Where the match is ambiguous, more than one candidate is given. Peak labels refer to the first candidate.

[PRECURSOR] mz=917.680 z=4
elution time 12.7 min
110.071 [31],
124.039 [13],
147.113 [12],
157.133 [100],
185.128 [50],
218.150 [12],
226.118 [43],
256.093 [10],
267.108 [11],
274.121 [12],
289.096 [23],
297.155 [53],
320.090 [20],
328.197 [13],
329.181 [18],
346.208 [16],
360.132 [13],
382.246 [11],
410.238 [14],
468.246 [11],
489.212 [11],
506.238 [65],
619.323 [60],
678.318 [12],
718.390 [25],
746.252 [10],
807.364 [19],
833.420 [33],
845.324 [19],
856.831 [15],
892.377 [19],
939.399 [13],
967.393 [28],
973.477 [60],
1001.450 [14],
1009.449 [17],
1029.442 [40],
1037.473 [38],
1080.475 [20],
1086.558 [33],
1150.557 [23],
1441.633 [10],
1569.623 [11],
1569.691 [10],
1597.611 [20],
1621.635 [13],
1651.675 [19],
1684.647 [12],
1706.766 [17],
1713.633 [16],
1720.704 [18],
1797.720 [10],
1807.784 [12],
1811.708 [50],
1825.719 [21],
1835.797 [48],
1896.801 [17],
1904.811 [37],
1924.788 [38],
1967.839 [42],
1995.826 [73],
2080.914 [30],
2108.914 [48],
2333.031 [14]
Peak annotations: 147.113 -> y1 +K; 218.150 -> y2 +A; 346.208 -> y3 +Q; 506.238 -> y4 +C(cam); 619.323 -> y5 +L; 718.390 -> y6 +V; 833.420 -> y7 +D; 1037.473 -> y9 +GM(ox); 1150.557 -> y10 +L; 185.128 -> b2 +AI; 892.377 -> b8; 1029.442 -> b9 +H; 1441.633 -> b13; 1569.691 -> b14 +Q; 1706.766 -> b15 +H; 1835.797 -> b16 +E; 1995.826 -> b17 +C(cam); 2108.914 -> b18 +I; 328.197 -> y3-H2O; 329.181 -> y3-NH3; 489.212 -> y4-NH3; 973.477 -> y9-CH4SO; 1086.558 -> y10-CH4SO; 157.133 -> a2; 1001.450 -> a9; 1967.839 -> a17; 2080.914 -> a18; 226.118 -> PQ internal; 267.108 -> EH internal; 274.121 -> C(cam)I internal; 289.096 -> C(cam)Q internal; 297.155 -> PQA internal; 320.090 -> GM(ox)D internal; 360.132 -> C(cam)QA internal; 410.238 -> IPQA internal; 678.318 -> PSEVQH internal; 110.071 -> imm(H)
Rank 1: AIVDC(cam)GFEHPSEVQHEC(cam)IPQAILGM(ox)DVLC(cam)QAK (prob. 99%)
Calculated monoisotopic mass: 3666.6939 Da; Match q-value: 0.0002; Observed mass: 3666.691 Da

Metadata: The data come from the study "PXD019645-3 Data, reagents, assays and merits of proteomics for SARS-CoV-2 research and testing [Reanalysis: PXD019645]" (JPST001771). The sample: material: cells. Cleavage enzyme: trypsin. Which instrument? Orbitrap Fusion Lumos.